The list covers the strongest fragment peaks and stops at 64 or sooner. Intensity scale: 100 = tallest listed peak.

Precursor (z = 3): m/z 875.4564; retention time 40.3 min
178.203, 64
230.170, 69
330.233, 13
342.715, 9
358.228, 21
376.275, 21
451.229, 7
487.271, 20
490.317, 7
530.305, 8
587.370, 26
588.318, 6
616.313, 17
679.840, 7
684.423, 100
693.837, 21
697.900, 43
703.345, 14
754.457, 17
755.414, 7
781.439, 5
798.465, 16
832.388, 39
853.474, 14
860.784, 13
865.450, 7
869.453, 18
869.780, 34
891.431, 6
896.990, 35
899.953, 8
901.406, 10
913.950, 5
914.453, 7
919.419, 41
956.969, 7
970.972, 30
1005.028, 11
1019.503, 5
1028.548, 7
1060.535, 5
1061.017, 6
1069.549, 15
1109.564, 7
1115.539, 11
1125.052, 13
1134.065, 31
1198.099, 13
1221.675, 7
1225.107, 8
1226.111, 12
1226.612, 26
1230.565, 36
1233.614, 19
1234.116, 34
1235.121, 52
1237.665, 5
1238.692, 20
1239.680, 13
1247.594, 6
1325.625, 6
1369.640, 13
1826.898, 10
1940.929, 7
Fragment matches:
mz,ion
376.28,y1 +K[+229.1629]
490.32,y2 +N
587.37,y3 +P
684.42,y4 +P
342.72,y4++
798.47,y5 +N
1028.55,y7 +TE
1238.69,y9 +PL
697.90,y10++ +R
755.41,y11++ +D
853.47,y13++ +PV
896.99,y14++ +S
1005.03,y16++ +SE
1069.55,y17++ +E
1134.07,y18++ +E
358.23,b1 +[+229.1629]-Q
487.27,b2 +E
616.31,b3 +E
703.35,b4 +S
832.39,b5 +E
919.42,b6 +S
1115.54,b8 +PV
1230.57,b9 +D
693.84,b10++ +R
1826.90,b14
913.95,b14++
1940.93,b15 +N
970.97,b15++
1019.50,b16++ +P
1125.05,b18++ +PN
781.44,y5-NH3
1221.68,y9-NH3
1060.54,y17-H2O++
901.41,b6-H2O
1369.64,b10-NH3
330.23,a1
588.32,a3
869.45,p-H2O+++
869.78,p-NH3+++
230.17,tag ion
914.45,b14++ M+1
Shortlist: {"[+229.1629]-QEESESPVDRPLTENPPNK[+229.1629]": "very high, 99%"}
Modifications: a TMT 6/10/11-plex tag on the N-terminus and a TMT 6/10/11-plex tag on K19
Mass error: -0.8 ppm
Intensity explained: 71%
Backbone bonds with an ion: 15 of 18
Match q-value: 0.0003
From protein: SRSF protein kinase 1 (Srpk1, O70551)
Residues whose order the peaks leave open: P7-V8, P11-L12, T13-E14

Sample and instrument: Sample origin: Mus musculus. Sample conditions: run type: fraction series; material: liver; genotype: Hlcs floxed; time: 24 h fasted; tmt mix: eGFP-injected control and iCre-injected Hlcs liver knockout; fraction: 9. Digestion protease: trypsin. Acquisition: HCD on Orbitrap Fusion Lumos.